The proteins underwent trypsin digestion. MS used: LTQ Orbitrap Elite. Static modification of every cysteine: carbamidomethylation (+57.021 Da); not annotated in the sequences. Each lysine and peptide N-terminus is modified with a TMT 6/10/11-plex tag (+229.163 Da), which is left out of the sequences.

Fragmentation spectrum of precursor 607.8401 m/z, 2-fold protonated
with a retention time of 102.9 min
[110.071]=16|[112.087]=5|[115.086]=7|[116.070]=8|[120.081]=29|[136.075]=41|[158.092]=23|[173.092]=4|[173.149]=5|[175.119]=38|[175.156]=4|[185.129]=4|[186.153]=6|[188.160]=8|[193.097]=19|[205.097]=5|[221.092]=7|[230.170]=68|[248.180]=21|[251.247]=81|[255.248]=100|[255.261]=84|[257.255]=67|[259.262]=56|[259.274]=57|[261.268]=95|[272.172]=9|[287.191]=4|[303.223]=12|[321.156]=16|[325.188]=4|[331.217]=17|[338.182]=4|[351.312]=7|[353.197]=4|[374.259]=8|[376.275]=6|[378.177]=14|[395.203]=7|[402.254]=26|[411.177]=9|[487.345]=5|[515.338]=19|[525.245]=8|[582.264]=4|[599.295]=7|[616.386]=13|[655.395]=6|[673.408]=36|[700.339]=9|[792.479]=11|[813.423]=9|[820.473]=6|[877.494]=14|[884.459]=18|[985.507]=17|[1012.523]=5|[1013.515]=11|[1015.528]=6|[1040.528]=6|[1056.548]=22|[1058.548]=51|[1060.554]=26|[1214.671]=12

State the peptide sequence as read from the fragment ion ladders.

The precursor is at m/z 607.8401, its charge is 2+, and its neutral mass is 1213.666 Da.

y series read C-terminus first; origin at water plus a proton (19.018):
y1 175.119: +156.101 = R
y2 338.182: +163.063 = Y
y3 395.203: +57.021 = G
y5 599.295: +204.092 = possibly F + G (order not shown)
y6 700.339: +101.044 = T
y7 813.423: +113.084 = L/I
y8 884.459: +71.036 = A
Subtracting the last y ion from MH+: 330.21 = T with the terminal +229.16

The b-ion series, read from the N-terminus, with a start of 1.007 (one proton):
b1 331.217: +330.210 = T with the terminal +229.16
b2 402.254: +71.037 = A
b3 515.338: +113.084 = L/I
b4 616.386: +101.048 = T
b5 673.408: +57.022 = G
b6 820.473: +147.065 = F
b7 877.494: +57.021 = G
From: last b ion; to: whole peptide (MH+ - H2O); difference: 319.17 = possibly R + Y (order not shown)

Match = TALTGFGYR, mass (calc.) = 1213.666 Da. These steps cannot tell L from I.

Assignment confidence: 99%
Fragment ions:
112.09	imm. R-NH3
120.08	imm. F
136.08	imm. Y
158.09	y1-NH3
175.12	y1
230.17	intact tag
303.22	a1
321.16	y2-NH3
331.22	b1
338.18	y2
374.26	a2
378.18	y3-NH3
395.20	y3
402.25	b2
487.35	a3
515.34	b3
525.25	y4-NH3
582.26	y5-NH3
599.30	y5
616.39	b4
655.40	b5-H2O
673.41	b5
700.34	y6
792.48	a6
813.42	y7
820.47	b6
877.49	b7
884.46	y8
1214.67	precursor